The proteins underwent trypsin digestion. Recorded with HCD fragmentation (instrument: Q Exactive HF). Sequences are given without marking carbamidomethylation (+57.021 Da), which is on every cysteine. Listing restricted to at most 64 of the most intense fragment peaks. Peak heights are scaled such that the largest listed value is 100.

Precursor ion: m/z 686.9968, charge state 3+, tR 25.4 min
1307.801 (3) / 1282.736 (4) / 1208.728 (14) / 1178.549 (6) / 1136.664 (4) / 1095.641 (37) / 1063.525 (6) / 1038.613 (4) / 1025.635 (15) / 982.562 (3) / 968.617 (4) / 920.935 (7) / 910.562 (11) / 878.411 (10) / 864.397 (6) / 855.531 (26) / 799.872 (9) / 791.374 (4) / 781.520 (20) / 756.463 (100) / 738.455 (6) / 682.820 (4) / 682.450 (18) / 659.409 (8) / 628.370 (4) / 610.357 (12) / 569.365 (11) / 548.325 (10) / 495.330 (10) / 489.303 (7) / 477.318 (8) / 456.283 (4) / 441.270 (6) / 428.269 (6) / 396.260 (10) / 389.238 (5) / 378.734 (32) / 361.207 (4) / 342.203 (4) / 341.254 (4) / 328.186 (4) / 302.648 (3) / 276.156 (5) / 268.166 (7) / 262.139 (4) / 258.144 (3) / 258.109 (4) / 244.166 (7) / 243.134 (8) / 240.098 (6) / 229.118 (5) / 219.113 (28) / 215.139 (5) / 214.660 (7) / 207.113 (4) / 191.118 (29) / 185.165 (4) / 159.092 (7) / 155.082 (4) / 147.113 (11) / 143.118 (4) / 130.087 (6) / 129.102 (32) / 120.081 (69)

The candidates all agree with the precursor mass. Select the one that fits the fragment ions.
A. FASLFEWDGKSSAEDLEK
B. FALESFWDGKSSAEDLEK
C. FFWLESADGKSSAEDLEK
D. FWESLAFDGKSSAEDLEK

Select B (FALESFWDGKSSAEDLEK). Counting the matched b and y ions gives 10 for A, 12 for B, 7 for C and 7 for D.

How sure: very strong
Ion assignments: [(120.08, "imm F"), (129.10, "y1-H2O"), (191.12, "a2"), (219.11, "b2"), (147.11, "y1"), (878.41, "y8"), (799.87, "y14^2+"), (159.09, "imm W"), (920.94, "y16^2+"), (1063.53, "y10"), (1178.55, "y11"), (864.40, "y15^2+"), (130.09, "y1-NH3"), (389.24, "y3"), (276.16, "y2"), (791.37, "y7"), (682.82, "y12^2+"), (258.14, "y2-H2O")]